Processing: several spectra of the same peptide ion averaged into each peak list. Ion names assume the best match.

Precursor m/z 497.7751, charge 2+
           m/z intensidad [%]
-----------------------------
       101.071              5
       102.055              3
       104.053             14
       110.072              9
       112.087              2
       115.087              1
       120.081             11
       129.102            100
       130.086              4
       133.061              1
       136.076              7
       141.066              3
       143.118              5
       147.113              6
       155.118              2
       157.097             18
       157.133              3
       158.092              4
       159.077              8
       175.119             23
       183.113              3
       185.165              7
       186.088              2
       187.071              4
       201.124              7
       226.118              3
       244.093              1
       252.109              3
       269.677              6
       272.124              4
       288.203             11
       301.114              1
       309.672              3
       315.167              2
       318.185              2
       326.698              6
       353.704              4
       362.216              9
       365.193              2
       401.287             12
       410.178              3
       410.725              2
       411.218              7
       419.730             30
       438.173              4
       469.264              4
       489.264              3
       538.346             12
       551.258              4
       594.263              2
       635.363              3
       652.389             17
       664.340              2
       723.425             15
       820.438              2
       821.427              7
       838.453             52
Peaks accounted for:
175.119  y1
288.203  y2
401.287  y3
538.346  y4
269.677  y4^2+
652.389  y5
326.698  y5^2+
723.425  y6
362.216  y6^2+
838.453  y7
419.730  y7^2+
469.264  y8^2+
157.097  b2
272.124  b3
594.263  b6
820.438  b8
158.092  y1-17
635.363  y5-17
318.185  y5-17^2+
353.704  y6-17^2+
821.427  y7-17
411.218  y7-17^2+
129.102  a2
489.264  prec-17^2+
159.077  int(N[Deamidated]A-28)
186.088  int(AN)
187.071  int(N[Deamidated]A)
252.109  int(NH)
301.114  int(N[Deamidated]AN)
365.193  int(NHI)
438.173  int(N[Deamidated]ANH)
110.072  immonium H
112.087  immonium R-17
Candidates, best first:
1) GVN[Deamidated]ANHIIR	0.99
PTMs: deamidation on N3
Matched intensity: 79%
Protein match: Glycerol kinase (glpK, P0A6F3)
Order not shown by the fragments: none

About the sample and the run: Biological source: Escherichia coli. Fragmented using HCD.